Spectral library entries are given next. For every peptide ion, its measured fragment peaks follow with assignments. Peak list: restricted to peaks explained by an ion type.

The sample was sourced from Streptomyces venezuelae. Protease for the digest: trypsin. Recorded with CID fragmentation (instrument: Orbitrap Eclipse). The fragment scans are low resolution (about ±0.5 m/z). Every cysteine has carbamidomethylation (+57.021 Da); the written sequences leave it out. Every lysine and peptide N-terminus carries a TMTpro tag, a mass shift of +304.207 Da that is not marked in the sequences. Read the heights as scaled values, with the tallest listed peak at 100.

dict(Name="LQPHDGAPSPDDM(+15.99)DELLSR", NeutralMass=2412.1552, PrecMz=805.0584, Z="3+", peak_list=[(390.67,16,"b4 2+"),(418.29,5,"b1"),(448.31,26,"b5 2+"),(476.79,52,"b6 2+"),(512.26,100,"b7 2+"),(546.39,32,"b2"),(603.81,21,"y10 2+"),(617.46,9,"y5"),(695.99,50,"y12 2+"),(710.54,18,"b11 2+"),(732.46,4,"y6"),(767.97,15,"b12 2+"),(879.50,7,"y7"),(895.53,7,"b5"),(898.90,16,"b14 2+"),(994.57,11,"y8"),(995.58,4,"y8 13C"),(1023.67,31,"b7"),(1076.70,6,"b17 2+"),(1206.62,23,"y10"),(1293.70,4,"y11"),(1390.71,74,"y12"),(1391.84,10,"y12 13C"),(1518.69,14,"y14"),(1633.77,5,"y15")])
Certainty: very strong, 99%

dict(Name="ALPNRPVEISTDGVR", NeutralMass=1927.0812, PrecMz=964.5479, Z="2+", peak_list=[(331.28,22,"y3"),(376.23,3,"b1"),(446.29,2,"y4"),(489.34,3,"b2"),(634.42,2,"y6"),(720.51,2,"y13 2+"),(747.51,7,"y7"),(777.26,3,"y14 2+"),(799.62,6,"b12 2+"),(839.53,2,"b5-NH3"),(856.69,4,"b5"),(925.79,2,"a6"),(955.64,34,"parent-H2O 2+"),(1072.68,5,"y10"),(1181.79,10,"b8"),(1422.90,3,"y13-NH3"),(1483.06,3,"b11"),(1579.98,4,"b12-H2O"),(1580.90,4,"b12-NH3"),(1597.99,100,"b12"),(1598.90,6,"b12 13C"),(1754.12,8,"b14")])
Certainty: very strong, 99%

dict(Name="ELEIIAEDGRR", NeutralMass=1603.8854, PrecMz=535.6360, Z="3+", peak_list=[(175.14,7,"y1"),(194.66,100,"y3 2+"),(252.09,53,"y4 2+"),(314.23,11,"y2-NH3"),(316.65,12,"y5 2+"),(352.31,13,"y6 2+"),(388.26,14,"y3"),(408.65,15,"y7 2+"),(434.30,9,"b1"),(451.82,27,"b5 2+"),(465.32,40,"y8 2+"),(485.25,36,"y4-H2O"),(503.31,34,"y4"),(547.49,11,"b2"),(614.38,25,"y5-H2O"),(615.39,12,"y5-H2O 13C"),(632.36,16,"y5"),(676.46,66,"b3"),(685.40,14,"y6-H2O"),(703.40,29,"y6"),(715.82,26,"b10 2+"),(789.55,97,"b4"),(798.50,6,"y7-H2O"),(816.48,6,"y7"),(902.69,13,"b5"),(1102.67,23,"b7"),(1217.73,68,"b8"),(1218.69,23,"b8 13C")])
Certainty: very strong, 99%

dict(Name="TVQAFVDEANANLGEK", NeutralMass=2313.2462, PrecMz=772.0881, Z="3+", peak_list=[(451.35,20,"y1"),(452.37,2,"y1 13C"),(580.39,10,"y2"),(598.10,5,"b8 2+"),(619.44,4,"y3-H2O"),(620.42,1,"y3-H2O 13C"),(633.36,8,"b3 or b9 2+"),(637.48,38,"y3"),(638.48,7,"y3 13C"),(690.34,2,"b10 2+"),(726.14,48,"b11 2+"),(750.52,7,"y4"),(751.65,3,"y4 13C"),(782.95,2,"b12 2+"),(839.79,100,"b13 2+"),(847.63,3,"y5-NH3"),(851.40,6,"b5"),(852.54,2,"b5 13C"),(864.63,13,"y5"),(865.65,3,"y5 13C"),(868.37,9,"b14 2+"),(932.81,13,"b15 2+"),(935.62,4,"y6"),(950.64,8,"b6"),(951.74,3,"b6 13C"),(1049.62,3,"y7"),(1050.72,2,"y7 13C"),(1194.80,3,"b8"),(1265.78,5,"b9"),(1266.70,2,"b9 13C"),(1450.81,3,"b11")])
Certainty: very strong, 99%

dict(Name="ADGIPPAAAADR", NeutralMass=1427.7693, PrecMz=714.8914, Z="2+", peak_list=[(348.23,3,"a1"),(376.35,10,"b1"),(432.17,2,"y4"),(491.30,65,"b2"),(503.24,2,"y5"),(548.36,11,"b3"),(633.45,19,"a4"),(661.52,96,"b4"),(671.36,3,"y7"),(705.93,29,"parent-H2O 2+"),(751.52,8,"y8-NH3"),(768.48,99,"y8"),(769.47,4,"y8 13C"),(881.50,3,"y9"),(882.64,1,"y9 13C"),(926.66,4,"b7"),(938.61,100,"y10"),(939.65,6,"y10 13C"),(1053.67,23,"y11"),(1054.78,1,"y11 13C"),(1068.61,2,"b9"),(1139.80,2,"b10"),(1254.79,29,"b11"),(1255.91,4,"b11 13C")])
Certainty: very strong, 99%